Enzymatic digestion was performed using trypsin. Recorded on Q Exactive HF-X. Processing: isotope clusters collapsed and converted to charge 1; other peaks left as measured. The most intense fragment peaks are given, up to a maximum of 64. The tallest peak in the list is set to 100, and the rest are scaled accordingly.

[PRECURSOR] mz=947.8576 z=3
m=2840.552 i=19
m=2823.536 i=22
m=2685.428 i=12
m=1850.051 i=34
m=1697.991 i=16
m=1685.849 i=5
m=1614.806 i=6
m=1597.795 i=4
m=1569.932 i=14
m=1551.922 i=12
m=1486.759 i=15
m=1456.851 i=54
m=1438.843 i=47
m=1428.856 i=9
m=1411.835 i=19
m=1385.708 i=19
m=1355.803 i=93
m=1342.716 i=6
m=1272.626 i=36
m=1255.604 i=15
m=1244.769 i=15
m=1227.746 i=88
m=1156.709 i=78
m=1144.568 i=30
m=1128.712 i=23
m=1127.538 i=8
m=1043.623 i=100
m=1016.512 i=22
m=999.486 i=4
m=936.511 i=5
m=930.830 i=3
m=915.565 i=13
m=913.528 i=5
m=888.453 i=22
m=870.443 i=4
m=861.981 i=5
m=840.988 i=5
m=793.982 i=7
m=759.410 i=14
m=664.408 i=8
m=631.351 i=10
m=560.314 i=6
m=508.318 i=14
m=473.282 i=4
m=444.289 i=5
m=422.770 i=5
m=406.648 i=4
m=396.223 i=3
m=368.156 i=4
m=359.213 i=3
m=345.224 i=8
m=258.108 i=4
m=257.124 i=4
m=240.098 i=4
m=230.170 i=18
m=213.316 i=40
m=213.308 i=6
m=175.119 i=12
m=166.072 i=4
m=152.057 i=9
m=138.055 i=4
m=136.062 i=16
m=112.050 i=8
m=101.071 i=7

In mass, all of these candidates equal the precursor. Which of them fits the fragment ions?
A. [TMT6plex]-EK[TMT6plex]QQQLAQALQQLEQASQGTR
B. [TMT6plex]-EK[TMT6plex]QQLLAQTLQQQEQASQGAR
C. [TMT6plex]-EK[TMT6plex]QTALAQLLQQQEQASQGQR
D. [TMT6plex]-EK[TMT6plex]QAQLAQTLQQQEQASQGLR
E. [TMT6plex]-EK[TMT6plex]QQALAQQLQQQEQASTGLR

Answer: D
Matched b and y ion counts: 3 for A, 3 for B, 3 for C, 25 for D and 11 for E.

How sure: very high, 99%
Annotation: {"imm(Q)": 101.071, "y1": 175.119, "whole tag": 230.170, "int QE-H2O": 240.098, "int QQ": 257.124, "int QE": 258.108, "y3": 345.224, "b1": 359.213, "b3 2+": 422.770, "y4": 473.282, "y5": 560.314, "y6": 631.351, "y7": 759.410, "b11-NH3 2+": 840.988, "y8-H2O": 870.443, "y8": 888.453, "b12 2+": 913.528, "b4": 915.565, "y9-NH3": 999.486, "y9": 1016.512, "b5": 1043.623, "y10-NH3": 1127.538, "a6": 1128.712, "y10": 1144.568, "b6": 1156.709, "b7": 1227.746, "y11-NH3": 1255.604, "y11": 1272.626, "b8": 1355.803, "y12": 1385.708, "a9": 1428.856, "b9-H2O": 1438.843, "b9": 1456.851, "y13": 1486.759, "b10-H2O": 1551.922, "b10": 1569.932, "y14-NH3": 1597.795, "y14": 1614.806, "y15": 1685.849, "b11": 1697.991}